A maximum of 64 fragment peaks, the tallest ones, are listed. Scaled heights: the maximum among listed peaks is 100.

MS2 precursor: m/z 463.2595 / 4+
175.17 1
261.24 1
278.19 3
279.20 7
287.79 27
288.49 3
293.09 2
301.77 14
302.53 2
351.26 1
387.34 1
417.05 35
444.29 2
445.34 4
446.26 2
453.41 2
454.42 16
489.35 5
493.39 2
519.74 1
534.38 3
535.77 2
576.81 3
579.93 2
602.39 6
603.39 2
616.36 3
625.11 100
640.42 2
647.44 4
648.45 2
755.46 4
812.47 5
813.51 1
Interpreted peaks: 625.11: y10++ | 417.05: y10+++ | 489.35: b4 | 602.39: b5 | 301.77: b5++ | 454.42: b12-H2O+++ or y3-H2O | 603.39: b5 M+1
Hits:
  LK(+4)NEIPNSHILDQYR(+6), probability 75%
  another sequence or form, probability 25%
Precursor neutral mass: 1849.009 Da

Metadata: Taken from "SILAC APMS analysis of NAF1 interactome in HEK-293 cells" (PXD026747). Source species: Homo sapiens. SILAC (light/medium/heavy) GFP-Trap IP, SDS-PAGE, ten gel slices, in-gel trypsin digestion, nanoLC on LTQ Orbitrap Elite, CID in ion trap. Conditions of this sample: strain: Flp-In T-REx 293; material: cells; time: 3 h induction. The sample was digested using trypsin. Spectra from LTQ Orbitrap Elite. Fragment m/z values are accurate only to about 0.5.